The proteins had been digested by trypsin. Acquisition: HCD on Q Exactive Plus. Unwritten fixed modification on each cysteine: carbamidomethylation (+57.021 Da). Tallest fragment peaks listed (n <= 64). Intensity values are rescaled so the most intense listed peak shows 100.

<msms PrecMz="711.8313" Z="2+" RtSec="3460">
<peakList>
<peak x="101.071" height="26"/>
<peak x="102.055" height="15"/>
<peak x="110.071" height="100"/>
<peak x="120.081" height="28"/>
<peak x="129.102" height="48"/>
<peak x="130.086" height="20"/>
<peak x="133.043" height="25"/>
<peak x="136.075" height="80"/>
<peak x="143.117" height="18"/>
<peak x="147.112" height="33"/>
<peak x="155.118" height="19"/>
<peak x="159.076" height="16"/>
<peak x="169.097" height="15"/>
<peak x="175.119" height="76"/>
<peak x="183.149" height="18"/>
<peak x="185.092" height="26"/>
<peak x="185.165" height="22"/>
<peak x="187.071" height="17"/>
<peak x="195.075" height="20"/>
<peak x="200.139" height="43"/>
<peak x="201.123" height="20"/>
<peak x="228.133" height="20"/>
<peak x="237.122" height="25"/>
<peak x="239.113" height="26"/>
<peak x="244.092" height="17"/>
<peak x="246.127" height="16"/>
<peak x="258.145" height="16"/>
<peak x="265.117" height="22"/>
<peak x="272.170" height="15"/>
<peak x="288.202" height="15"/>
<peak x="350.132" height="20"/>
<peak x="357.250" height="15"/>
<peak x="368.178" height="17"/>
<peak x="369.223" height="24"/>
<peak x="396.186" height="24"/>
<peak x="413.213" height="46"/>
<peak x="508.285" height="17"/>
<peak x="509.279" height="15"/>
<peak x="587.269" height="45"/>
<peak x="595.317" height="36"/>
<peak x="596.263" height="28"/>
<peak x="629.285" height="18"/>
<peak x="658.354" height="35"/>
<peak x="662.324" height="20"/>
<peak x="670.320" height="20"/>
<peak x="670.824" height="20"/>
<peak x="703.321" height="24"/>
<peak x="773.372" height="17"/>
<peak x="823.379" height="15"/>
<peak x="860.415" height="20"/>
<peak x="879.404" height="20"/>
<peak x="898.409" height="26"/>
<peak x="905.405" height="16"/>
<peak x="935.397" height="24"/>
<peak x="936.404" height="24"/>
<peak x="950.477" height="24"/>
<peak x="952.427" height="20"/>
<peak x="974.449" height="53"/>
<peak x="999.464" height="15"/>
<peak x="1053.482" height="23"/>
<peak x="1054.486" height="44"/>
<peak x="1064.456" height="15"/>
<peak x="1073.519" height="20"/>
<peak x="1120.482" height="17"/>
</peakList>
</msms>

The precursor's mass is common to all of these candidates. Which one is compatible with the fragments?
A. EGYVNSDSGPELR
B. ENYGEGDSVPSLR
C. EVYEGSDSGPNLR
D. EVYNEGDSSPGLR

Answer: A
Number of matched b and y ions: 9 for A, 3 for B, 2 for C and 2 for D.

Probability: 0.99
Ion assignments:
102.055 → a1
136.075 → imm. Y
159.076 → a2
175.119 → y1
187.071 → b2
288.202 → y2
350.132 → b3
658.354 → y6
703.321 → prec-17^2+
773.372 → y7
860.415 → y8
974.449 → y9
1073.519 → y10